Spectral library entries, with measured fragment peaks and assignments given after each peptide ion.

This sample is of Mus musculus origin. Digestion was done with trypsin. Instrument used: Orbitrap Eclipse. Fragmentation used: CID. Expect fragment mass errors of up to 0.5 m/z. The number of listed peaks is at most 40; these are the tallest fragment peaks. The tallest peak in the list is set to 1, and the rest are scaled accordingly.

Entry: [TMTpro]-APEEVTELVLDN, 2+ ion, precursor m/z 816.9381
<peaks>
361.16/0.07 y3+
376.09/0.02 b1+
457.32/0.04
460.04/0.02 y4+
460.52/0.02
521.70/0.13
522.35/0.02
530.81/0.08
573.71/0.02
587.26/0.32
587.84/0.02
636.91/1.00
638.53/0.02
693.39/0.37
694.00/0.05
702.69/0.02
703.79/0.02
729.05/0.02
731.11/0.02
746.31/0.02
750.71/0.05
755.01/0.02
781.43/0.04
788.07/0.02
795.31/0.02
803.53/0.02 y7+
806.49/0.02
807.81/0.02
830.10/0.02
830.64/0.03 b5+
848.48/0.02
888.37/0.02
929.19/0.01
931.38/0.02 b6+
1060.43/0.08 b7+
1173.53/0.09 b8+
1257.79/0.02
1272.65/0.31 b9+
1273.53/0.03 b9+ iso1
1385.88/0.02 b10+
</peaks>
Reliability: 0.99

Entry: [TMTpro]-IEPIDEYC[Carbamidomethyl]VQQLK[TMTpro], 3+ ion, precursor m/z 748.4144
<peaks>
388.23/0.02
402.17/0.03
410.56/0.03
450.36/0.03
451.44/0.55 y1+
501.36/0.04 b6++
540.38/0.03 y6++
547.39/0.04
564.55/0.25 y2+
582.92/0.04 b7++
617.22/0.06
653.76/0.02 b8-H2O++
661.01/0.02
663.00/0.08 b8++
667.02/0.20
691.94/0.03
692.52/0.11 y3+
698.51/0.02
712.24/0.08 b9++
727.18/0.03
727.83/0.02
730.54/0.17
731.83/0.03
734.37/0.02
757.45/0.03 b4+
776.26/0.03
785.21/0.02
803.59/0.04
820.50/0.11 y4+
840.48/0.39 b11++
872.76/0.03
888.23/0.02
896.96/1.00 b12++
897.79/0.13
1001.51/0.05 b6+
1044.58/0.02
1164.56/0.09 b7+
1233.67/0.03
1324.62/0.05 b8+
1423.65/0.09 b9+
</peaks>
Reliability: 0.99